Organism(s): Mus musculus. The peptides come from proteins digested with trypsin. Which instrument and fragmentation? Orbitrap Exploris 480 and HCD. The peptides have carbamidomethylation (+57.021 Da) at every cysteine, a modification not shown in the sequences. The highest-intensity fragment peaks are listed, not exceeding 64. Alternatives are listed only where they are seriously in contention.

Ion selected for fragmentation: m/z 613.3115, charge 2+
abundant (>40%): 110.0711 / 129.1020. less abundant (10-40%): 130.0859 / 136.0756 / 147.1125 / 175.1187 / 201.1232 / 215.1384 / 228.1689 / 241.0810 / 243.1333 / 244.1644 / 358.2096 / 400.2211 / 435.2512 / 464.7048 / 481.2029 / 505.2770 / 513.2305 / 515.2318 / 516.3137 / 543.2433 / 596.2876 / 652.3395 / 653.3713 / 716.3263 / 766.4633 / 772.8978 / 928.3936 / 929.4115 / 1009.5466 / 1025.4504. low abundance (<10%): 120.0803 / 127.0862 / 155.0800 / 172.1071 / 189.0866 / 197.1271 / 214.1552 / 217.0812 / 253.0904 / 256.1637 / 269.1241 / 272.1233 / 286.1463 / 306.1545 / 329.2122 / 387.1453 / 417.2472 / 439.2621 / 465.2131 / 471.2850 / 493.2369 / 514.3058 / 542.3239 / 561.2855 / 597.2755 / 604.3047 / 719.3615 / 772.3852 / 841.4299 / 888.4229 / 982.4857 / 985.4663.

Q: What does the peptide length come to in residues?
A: It has 11 residues.

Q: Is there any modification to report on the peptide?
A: No reportable modification.

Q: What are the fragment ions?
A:
mz,ion
110.0711,H immonium
175.1187,y1
653.3713,y5
505.2770,y9++
400.2211,y3-NH3
516.3137,y4
766.4633,y6
1009.5466,y9
604.3047,precursor-H2O++
189.0866,a2
417.2472,y3
561.2855,y10-NH3++
217.0812,b2
286.1463,y2-H2O

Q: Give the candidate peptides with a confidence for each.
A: {"SEDGALHVIER": 0.99}

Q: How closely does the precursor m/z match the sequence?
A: Error -1.2 ppm vs. calculated m/z 613.3122.

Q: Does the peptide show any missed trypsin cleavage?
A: Missed cleavages: none.

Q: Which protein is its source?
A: SEC14-like protein 1 (Sec14l1, A8Y5H7), residues 47 to 57.

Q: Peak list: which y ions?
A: y1, y3, y4, y5, y6 and y9.